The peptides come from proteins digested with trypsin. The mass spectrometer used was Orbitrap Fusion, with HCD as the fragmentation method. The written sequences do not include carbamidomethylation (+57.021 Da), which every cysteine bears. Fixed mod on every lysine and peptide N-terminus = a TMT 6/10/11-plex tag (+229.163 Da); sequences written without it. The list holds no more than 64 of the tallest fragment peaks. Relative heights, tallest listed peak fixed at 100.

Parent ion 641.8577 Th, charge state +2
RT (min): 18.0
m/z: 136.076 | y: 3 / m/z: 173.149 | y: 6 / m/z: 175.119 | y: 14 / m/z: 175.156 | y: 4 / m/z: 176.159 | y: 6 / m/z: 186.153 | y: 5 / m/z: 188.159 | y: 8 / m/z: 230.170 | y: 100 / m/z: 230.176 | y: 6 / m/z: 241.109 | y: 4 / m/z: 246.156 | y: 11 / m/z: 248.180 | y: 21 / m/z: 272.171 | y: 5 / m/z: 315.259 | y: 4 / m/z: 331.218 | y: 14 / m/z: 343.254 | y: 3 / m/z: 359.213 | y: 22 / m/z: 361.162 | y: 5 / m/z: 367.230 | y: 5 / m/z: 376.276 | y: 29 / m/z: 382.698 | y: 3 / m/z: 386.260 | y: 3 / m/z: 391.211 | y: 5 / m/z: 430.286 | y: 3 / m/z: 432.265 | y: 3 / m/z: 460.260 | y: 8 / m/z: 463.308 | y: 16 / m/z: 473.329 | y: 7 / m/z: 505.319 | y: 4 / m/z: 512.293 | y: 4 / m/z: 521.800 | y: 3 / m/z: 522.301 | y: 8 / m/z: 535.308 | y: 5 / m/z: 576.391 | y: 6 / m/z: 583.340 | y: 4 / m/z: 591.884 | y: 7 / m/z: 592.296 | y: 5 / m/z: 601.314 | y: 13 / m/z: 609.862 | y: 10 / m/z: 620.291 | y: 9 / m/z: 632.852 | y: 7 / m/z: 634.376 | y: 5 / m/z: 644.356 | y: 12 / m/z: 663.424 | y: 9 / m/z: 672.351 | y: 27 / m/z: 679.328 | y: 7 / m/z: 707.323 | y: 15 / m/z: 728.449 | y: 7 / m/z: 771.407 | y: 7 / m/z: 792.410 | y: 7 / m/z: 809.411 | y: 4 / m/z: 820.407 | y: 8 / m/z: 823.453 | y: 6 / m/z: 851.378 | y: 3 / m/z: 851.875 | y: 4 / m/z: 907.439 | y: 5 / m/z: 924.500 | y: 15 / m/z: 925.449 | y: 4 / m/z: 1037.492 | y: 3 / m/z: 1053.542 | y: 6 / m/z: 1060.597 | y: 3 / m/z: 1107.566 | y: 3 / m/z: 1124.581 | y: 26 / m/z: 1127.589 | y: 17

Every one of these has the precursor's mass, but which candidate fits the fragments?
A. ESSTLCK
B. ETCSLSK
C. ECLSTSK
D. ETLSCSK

Best fit: B
Totals of matched b and y ions: 4 for A, 12 for B, 6 for C and 8 for D.

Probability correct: 99%
Assigned peaks: whole tag = 230.170, a_1 = 331.218, b_1 = 359.213, y_1 = 376.276, a_2 = 432.265, b_2 = 460.260, y_2 = 463.308, y_3 = 576.391, a_3 = 592.296, b_3 = 620.291, precursor-H2O 2+ = 632.852, y_4 = 663.424, a_4 = 679.328, b_4 = 707.323, a_5 = 792.410, b_5 = 820.407, y_5 = 823.453, b_6 = 907.439, y_6 = 924.500